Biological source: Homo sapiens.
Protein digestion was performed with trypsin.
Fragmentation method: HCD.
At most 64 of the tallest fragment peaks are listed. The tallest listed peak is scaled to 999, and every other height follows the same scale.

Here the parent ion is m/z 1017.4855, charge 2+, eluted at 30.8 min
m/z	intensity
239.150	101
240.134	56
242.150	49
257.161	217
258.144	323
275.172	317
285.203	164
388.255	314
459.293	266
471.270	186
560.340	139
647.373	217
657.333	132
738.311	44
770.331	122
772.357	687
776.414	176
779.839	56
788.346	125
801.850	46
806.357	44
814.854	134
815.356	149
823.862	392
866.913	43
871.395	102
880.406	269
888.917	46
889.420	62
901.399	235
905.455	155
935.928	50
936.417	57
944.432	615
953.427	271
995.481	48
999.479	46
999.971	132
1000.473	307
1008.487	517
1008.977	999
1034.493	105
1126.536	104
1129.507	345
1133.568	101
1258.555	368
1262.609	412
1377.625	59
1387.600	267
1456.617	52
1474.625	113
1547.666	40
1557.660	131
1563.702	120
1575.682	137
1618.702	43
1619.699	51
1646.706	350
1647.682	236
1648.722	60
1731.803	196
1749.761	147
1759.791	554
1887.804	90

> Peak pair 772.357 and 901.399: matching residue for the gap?
Gap 129.042: glutamate (E), residue mass 129.043.

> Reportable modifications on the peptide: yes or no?
No.

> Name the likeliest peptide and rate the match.
KRGEGEDEVEEESTALQK
Assignment confidence: very strong, 99%

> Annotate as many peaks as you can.
242.150 = internal-LQ; 257.161 = y2-H2O; 258.144 = y2-NH3; 275.172 = y2; 285.203 = b2; 388.255 = y3; 459.293 = y4; 471.270 = b4; 560.340 = y5; 647.373 = y6; 657.333 = b6; 772.357 = b7; 776.414 = y7; 779.839 = b14-NH3²⁺; 788.346 = b14²⁺; 814.854 = b15-H2O²⁺; 815.356 = b15-NH3²⁺; 823.862 = b15²⁺; 871.395 = b16-H2O²⁺; 880.406 = b16²⁺; 901.399 = b8; 905.455 = y8; 935.928 = b17-NH3²⁺; 944.432 = b17²⁺; 953.427 = y17²⁺; 1000.473 = b9; 1008.487 = p-H2O²⁺; 1008.977 = p-NH3²⁺; 1034.493 = y9; 1129.507 = b10; 1133.568 = y10; 1258.555 = b11; 1262.609 = y11; 1377.625 = y12; 1387.600 = b12; 1456.617 = b13-H2O; 1474.625 = b13; 1557.660 = b14-H2O; 1563.702 = y14; 1575.682 = b14; 1646.706 = b15; 1731.803 = a16; 1749.761 = y16; 1759.791 = b16

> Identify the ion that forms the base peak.
m/z 1008.977 = p-NH3²⁺; the whole peptide after loss of ammonia.

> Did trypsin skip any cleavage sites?
2 missed: after K1 and R2.

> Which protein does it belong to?
Remodeling and spacing factor 1 (RSF1, Q96T23), residues 799 to 816.

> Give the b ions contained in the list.
b2, b4, b6, b7, b8, b9, b10, b11, b12, b13, b14, b15, b16 and b17.